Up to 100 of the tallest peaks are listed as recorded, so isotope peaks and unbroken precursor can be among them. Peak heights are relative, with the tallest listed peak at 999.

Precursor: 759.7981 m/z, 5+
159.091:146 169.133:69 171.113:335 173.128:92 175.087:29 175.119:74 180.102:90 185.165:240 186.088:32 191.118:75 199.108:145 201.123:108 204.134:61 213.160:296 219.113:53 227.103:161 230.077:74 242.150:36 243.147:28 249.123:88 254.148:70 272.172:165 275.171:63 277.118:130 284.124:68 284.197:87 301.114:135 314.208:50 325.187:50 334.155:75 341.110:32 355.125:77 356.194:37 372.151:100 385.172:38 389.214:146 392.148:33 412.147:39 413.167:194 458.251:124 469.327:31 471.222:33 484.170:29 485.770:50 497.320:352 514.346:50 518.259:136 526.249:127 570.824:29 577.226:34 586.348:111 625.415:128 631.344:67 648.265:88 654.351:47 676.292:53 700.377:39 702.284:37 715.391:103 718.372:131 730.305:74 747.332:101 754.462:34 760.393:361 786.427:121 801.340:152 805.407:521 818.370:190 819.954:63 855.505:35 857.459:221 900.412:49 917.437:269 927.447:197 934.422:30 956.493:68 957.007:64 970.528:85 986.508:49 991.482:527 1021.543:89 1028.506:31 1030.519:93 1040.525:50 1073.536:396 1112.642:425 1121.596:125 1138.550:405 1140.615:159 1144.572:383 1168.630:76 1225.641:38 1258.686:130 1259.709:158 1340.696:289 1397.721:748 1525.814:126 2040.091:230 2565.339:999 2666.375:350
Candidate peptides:
- VAFEDNAAVLVTPEGEIKGTDIKGPVASEAAEKWPR - 99%
Molecular formula: C169H268N44O55
Precursor mass error: +0.4 ppm
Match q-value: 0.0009
Protein match: Large ribosomal subunit protein uL14 (rpl14p, A0A060HD91)
Protein's organism: Nitrososphaera viennensis
Residues the ladder does not order: V1-A2, F3-N6, P13-I17, G19-D21, P25-V26
Peak identities: Imm-W = 159.091, b2 = 171.113, VT-CO internal = 173.128, y1 = 175.119, VL-CO internal = 185.165, NA internal = 186.088, AF-CO internal = 191.118, TP internal = 199.108, VT internal = 201.123, VL internal = 213.160, AF internal = 219.113, PE internal = 227.103, DN internal = 230.077, AAV internal = 242.150, FE-CO internal = 249.123, y2 = 272.172, FE internal = 277.118, PEG internal = 284.124, AVL internal = 284.197, DNA internal = 301.114, LVT internal = 314.208, GPVA internal = 325.187, NAAV internal = 356.194, DNAA internal = 372.151, TPEG internal = 385.172, FED internal = 392.148, PEGE internal = 413.167, y3 = 458.251, PEGEI internal = 526.249, y4 = 586.348, b6 = 676.292, y5 = 715.391, b7-NH3 = 730.305, b7 = 747.332, y6 = 786.427, b8-NH3 = 801.340, b8 = 818.370, y15(2+) = 819.954, y7 = 857.459, b9-NH3 = 900.412, b9 = 917.437, y18(2+) = 956.493, y8 = 986.508, b10 = 1030.519, y9 = 1073.536, y10 = 1144.572, y11-H2O = 1225.641, y12 = 1340.696, y13 = 1397.721, y14 = 1525.814, y19 = 2040.091, y24 = 2565.339, y25 = 2666.375

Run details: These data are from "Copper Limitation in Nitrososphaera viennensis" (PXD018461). The sample is from Nitrososphaera viennensis EN76. Sample details: strain: EN76; material: cells; treatment: copper limitation (TETA chelator); time: 13 days; extract: TRIzol protein extract. Protein cleavage by trypsin. Instrument for these spectra: Q Exactive Plus. Charge deconvolution was applied to those fragments whose charge was readable.